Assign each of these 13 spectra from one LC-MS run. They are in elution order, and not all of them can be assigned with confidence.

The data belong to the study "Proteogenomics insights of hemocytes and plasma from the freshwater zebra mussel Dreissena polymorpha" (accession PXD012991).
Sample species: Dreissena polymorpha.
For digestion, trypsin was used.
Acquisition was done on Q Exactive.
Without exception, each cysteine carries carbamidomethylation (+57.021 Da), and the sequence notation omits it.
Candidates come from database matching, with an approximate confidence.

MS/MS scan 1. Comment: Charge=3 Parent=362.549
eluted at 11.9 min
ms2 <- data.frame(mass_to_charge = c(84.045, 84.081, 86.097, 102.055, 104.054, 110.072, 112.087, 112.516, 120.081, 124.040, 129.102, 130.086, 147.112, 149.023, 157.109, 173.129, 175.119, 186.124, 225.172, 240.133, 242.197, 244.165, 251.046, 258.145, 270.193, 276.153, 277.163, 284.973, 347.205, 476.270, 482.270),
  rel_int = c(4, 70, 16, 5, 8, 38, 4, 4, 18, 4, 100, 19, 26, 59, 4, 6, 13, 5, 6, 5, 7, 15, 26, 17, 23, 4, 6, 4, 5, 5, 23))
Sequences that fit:
1) RLPDKTVEK	95%
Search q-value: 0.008 | Protein's organism: Dreissena polymorpha | Order not fixed by the main ion series: R1-L2, P3-D4, T6-V7
Ion assignments: 84.045 = imm E-H2O | 84.081 = imm K-NH3 | 86.097 = imm L/I | 102.055 = imm E | 112.087 = imm R-NH3 | 129.102 = y1-H2O | 130.086 = y1-NH3 | 147.112 = y1 | 175.119 = b3-H2O^2+ | 242.197 = a2 | 258.145 = y2-H2O | 270.193 = b2 | 276.153 = y2 | 347.205 = b6-H2O^2+ | 476.270 = y4 | 482.270 = b4

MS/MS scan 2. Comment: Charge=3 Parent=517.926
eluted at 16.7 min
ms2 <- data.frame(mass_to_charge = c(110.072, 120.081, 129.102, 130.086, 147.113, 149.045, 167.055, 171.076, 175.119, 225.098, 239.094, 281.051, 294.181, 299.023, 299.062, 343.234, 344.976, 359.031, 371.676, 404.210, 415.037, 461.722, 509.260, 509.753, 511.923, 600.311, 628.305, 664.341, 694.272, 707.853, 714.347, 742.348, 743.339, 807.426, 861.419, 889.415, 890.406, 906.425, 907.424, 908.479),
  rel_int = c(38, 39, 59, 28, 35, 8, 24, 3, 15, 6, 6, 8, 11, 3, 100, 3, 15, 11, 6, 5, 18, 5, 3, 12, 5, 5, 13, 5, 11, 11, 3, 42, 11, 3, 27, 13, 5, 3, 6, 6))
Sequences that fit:
1) HSVDENGNLTPGRR	35%
2) HSDWRLFRCFK	30%
More than one peptide fits the precursor and some of the fragments.
Ion assignments, assuming the first: 110.072 = imm H | 175.119 = y1 | 225.098 = b2 | 511.923 = precursor-H2O^3+ | 664.341 = y12^2+ | 707.853 = y13^2+

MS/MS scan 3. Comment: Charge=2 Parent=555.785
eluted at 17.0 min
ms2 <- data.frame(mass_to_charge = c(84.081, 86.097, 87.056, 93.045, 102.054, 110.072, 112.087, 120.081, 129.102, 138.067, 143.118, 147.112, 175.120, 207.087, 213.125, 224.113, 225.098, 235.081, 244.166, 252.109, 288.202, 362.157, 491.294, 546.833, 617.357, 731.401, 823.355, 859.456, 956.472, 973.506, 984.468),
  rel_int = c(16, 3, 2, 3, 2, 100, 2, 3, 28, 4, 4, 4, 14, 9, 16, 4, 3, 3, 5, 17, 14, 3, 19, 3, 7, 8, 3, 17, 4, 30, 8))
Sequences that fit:
1) HNQNTVELR	95%
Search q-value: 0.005 | Protein's organism: Dreissena polymorpha | Order not fixed by the main ion series: T5-E7
Ion assignments: 86.097 = imm L/I | 87.056 = imm N | 102.054 = imm E | 110.072 = imm H | 112.087 = imm R-NH3 | 175.120 = y1 | 224.113 = a2 | 235.081 = b2-NH3 | 252.109 = b2 | 288.202 = y2 | 362.157 = b3-H2O | 617.357 = y5 | 731.401 = y6 | 823.355 = b7 | 859.456 = y7 | 956.472 = y8-NH3 | 973.506 = y8

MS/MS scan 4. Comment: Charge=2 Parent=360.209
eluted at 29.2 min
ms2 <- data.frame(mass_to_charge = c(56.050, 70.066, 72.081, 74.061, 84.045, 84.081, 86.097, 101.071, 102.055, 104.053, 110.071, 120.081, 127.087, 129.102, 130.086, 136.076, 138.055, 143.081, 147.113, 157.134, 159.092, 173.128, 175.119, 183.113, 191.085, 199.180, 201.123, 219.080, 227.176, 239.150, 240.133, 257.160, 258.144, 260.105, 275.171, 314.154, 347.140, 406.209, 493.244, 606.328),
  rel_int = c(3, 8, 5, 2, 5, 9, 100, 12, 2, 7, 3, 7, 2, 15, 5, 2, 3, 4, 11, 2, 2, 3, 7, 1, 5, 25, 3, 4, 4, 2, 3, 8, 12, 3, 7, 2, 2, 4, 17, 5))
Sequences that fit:
1) LAGMSLK	35%
2) ISFPAGK	20%
More than one peptide fits the precursor and some of the fragments.
Ion assignments, assuming the first: 84.081 = imm K-NH3 | 86.097 = imm L/I | 104.053 = imm M | 129.102 = y1-H2O | 130.086 = y1-NH3 | 147.113 = y1 | 157.134 = a2 | 173.128 = internal SL-CO | 183.113 = internal SL-H2O | 191.085 = internal MS-CO | 201.123 = internal SL | 219.080 = internal MS | 260.105 = internal AGM | 347.140 = internal AGMS | 606.328 = y6

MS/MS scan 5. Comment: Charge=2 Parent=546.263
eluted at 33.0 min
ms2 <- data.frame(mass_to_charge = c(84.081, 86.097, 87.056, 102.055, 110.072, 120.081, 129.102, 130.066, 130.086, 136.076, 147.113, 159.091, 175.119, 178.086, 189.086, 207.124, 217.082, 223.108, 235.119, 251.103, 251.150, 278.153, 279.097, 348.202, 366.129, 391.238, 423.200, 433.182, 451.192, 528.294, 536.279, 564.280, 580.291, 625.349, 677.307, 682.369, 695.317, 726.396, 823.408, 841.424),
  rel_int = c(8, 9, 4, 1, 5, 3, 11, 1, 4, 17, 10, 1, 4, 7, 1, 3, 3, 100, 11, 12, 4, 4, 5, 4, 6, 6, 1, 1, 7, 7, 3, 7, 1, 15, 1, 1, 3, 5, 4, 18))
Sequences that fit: not identified

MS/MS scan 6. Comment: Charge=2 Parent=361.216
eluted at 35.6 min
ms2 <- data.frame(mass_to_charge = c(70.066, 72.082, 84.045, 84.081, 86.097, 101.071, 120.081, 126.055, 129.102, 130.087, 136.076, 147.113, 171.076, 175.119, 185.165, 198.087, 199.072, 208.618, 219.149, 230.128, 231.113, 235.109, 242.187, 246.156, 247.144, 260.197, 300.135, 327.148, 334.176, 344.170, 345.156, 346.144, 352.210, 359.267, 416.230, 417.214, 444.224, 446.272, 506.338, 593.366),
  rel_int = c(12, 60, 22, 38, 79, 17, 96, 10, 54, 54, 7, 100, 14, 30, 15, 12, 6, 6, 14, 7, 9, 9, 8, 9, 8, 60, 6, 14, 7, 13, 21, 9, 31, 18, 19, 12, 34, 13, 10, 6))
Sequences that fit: no reliable match

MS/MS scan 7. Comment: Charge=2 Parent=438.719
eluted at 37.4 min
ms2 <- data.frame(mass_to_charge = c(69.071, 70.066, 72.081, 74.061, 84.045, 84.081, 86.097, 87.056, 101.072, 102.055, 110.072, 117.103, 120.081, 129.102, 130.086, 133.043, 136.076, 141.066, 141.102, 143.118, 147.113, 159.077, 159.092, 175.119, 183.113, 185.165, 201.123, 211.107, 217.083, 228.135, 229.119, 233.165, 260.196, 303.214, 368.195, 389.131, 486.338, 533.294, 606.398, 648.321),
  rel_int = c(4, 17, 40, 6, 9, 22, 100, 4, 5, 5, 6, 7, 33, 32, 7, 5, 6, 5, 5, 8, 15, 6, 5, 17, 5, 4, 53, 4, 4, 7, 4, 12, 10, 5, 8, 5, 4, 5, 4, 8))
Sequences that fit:
1) DLDTGDLK	30%
2) DLDEGSLK	30%
More than one peptide fits the precursor and some of the fragments.
Ion assignments, assuming the first: 74.061 = imm T | 84.081 = imm K-NH3 | 86.097 = imm L/I | 129.102 = y1-H2O | 130.086 = y1-NH3 | 141.066 = internal TG-H2O | 147.113 = y1 | 159.077 = internal TG | 201.123 = a2 | 211.107 = b2-H2O | 217.083 = internal DT | 229.119 = b2 | 260.196 = y2 | 389.131 = internal DTGD | 533.294 = y5 | 648.321 = y6

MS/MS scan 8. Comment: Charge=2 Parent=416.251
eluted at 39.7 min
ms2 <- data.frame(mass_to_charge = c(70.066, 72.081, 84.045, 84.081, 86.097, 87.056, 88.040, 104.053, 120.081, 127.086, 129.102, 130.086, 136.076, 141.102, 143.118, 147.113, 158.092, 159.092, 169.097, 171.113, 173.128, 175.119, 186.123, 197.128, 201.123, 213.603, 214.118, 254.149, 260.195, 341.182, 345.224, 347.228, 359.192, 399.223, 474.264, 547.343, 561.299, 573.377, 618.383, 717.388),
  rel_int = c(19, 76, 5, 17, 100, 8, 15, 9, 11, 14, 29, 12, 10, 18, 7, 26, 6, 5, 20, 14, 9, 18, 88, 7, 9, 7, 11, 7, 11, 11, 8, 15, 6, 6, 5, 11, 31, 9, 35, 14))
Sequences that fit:
1) NVASLSLK	80%
Ion assignments: 72.081 = imm V | 84.081 = imm K-NH3 | 86.097 = imm L/I | 87.056 = a1 | 129.102 = y1-H2O | 130.086 = y1-NH3 | 143.118 = internal VA-CO | 147.113 = y1 | 171.113 = internal VA | 173.128 = internal SL-CO | 186.123 = a2 | 201.123 = internal SL | 214.118 = b2 | 260.195 = y2 | 347.228 = y3 | 359.192 = internal ASLS | 547.343 = y5 | 618.383 = y6

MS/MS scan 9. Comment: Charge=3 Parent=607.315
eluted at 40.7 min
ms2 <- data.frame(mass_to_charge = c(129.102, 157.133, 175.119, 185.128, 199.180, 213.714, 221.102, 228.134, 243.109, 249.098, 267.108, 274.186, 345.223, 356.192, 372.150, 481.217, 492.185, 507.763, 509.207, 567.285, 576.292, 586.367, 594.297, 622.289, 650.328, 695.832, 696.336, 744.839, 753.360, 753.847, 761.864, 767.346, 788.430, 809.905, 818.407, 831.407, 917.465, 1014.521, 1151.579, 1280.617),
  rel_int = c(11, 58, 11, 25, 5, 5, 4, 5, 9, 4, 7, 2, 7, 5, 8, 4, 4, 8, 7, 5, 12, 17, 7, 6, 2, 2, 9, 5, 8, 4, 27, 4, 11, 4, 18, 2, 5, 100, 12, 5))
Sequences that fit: unassigned

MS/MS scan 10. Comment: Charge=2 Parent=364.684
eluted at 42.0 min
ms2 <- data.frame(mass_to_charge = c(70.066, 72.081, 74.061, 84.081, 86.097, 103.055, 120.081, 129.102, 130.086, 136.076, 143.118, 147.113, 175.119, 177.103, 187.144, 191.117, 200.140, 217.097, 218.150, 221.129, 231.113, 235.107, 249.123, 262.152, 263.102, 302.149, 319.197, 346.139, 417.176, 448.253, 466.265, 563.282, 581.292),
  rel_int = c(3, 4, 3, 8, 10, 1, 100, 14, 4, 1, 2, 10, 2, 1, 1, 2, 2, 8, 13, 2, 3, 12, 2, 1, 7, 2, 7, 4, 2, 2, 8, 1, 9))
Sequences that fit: no reliable match

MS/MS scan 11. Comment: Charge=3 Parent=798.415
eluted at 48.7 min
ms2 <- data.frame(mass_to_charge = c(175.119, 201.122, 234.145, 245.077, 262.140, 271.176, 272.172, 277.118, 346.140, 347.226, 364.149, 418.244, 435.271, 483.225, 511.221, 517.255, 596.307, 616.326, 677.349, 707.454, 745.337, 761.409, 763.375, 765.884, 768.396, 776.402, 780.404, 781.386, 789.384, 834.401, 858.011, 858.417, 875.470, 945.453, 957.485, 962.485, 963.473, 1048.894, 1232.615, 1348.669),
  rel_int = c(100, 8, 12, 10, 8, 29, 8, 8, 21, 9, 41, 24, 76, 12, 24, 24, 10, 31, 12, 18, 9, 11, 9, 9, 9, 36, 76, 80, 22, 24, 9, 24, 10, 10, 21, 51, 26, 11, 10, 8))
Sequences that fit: unidentified

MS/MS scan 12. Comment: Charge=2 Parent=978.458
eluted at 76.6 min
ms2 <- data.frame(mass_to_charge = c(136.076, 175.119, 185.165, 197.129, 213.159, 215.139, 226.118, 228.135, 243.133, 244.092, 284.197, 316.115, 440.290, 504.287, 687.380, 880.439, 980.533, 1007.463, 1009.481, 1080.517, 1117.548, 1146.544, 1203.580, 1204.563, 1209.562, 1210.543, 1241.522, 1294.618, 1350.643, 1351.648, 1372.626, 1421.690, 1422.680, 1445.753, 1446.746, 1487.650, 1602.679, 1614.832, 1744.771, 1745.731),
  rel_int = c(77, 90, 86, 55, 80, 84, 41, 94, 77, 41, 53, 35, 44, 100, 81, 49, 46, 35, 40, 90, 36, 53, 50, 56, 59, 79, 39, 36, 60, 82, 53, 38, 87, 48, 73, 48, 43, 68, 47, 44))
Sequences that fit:
1) ELLNEFGFDGDNTPM(ox)IK	60%
Ion assignments: 215.139 = a2 | 243.133 = b2 | 504.287 = y4 | 1146.544 = y11-CH4SO | 1210.543 = y11

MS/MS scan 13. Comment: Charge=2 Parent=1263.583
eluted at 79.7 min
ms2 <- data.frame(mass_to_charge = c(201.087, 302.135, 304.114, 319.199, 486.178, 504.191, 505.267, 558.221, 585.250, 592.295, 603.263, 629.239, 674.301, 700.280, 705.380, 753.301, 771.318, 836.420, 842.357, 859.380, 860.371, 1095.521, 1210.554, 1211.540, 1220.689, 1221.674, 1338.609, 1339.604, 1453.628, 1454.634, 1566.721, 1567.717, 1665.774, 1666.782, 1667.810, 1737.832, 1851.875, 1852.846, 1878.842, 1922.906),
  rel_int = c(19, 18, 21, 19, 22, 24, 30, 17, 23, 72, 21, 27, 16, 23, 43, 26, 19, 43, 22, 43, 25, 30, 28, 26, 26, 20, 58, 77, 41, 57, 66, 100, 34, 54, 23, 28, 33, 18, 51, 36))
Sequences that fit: no confident match
Several fragments fit a peptide of similar m/z: AETSDVANAVLDGADCVMLSGETAK, 2+, precursor 1262.58. Ions: 201.087 = b2 | 302.135 = b3 | 319.199 = y3 | 504.191 = b5 | 592.295 = y6 | 603.263 = b6 | 674.301 = b7 | 705.380 = y7 | 836.420 = y8 | 859.380 = b9 | 1095.521 = y10 | 1338.609 = y13 | 1453.628 = y14 | 1566.721 = y15 | 1665.774 = y16